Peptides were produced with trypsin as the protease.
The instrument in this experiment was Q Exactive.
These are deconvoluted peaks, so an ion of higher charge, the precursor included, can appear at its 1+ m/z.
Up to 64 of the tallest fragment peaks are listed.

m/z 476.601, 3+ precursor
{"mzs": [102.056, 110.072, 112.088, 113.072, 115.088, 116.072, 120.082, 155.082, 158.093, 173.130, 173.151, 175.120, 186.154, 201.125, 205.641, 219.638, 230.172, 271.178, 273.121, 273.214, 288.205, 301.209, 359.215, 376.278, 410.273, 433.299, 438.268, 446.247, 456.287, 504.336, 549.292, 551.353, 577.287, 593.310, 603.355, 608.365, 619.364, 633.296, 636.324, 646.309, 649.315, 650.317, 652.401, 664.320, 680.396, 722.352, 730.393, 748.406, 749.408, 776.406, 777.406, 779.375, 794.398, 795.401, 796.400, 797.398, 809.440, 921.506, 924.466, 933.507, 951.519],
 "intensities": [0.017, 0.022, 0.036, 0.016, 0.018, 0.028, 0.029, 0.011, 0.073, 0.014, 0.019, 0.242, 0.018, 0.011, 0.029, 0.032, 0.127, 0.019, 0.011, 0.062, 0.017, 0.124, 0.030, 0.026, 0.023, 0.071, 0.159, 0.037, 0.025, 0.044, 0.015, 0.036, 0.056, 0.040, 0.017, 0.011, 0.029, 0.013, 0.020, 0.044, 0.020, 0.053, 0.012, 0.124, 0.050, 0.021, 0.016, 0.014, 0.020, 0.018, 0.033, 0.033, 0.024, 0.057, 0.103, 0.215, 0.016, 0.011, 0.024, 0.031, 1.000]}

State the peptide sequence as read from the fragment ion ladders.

The precursor at m/z 476.601, charge 3+, has a neutral mass of 1426.781 Da.

y series read C-terminus first; origin at water plus a proton (19.018):
y1 376.278: +357.260 = K(+229.16)
y2 433.299: +57.021 = G
y3 504.336: +71.037 = A
y4 619.364: +115.028 = D
y5 748.406: +129.042 = E
Delta mass, final y ion to intact peptide (MH+): 679.38 = an unread stretch

b series, read from the N-terminus, starting from a proton (1.007):
b1 301.209: +300.202 = A with the terminal +229.16
b2 438.268: +137.059 = H
b3 551.353: +113.085 = L/I
b4 680.396: +129.043 = E
b5 809.440: +129.044 = E
b6 924.466: +115.026 = D
Going from the last b ion to the whole peptide (MH+ minus water): 485.31 = a gap that could be K(+229.16) + Q

[TMT6plex]-AHLEEDAGK[TMT6plex] is the matched peptide, and its calculated mass is 1426.782 Da. Note that the steps do not separate L from I.

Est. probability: 0.99
Matched peaks: 102.056 (imm. E), 110.072 (imm. H), 219.638 (b2^2), 230.172 (cleaved tag), 273.214 (a1), 301.209 (b1), 376.278 (y1), 410.273 (a2), 433.299 (y2), 438.268 (b2), 504.336 (y3), 551.353 (b3), 619.364 (y4), 652.401 (a4), 680.396 (b4), 730.393 (y5-18), 748.406 (y5), 809.440 (b5), 924.466 (b6)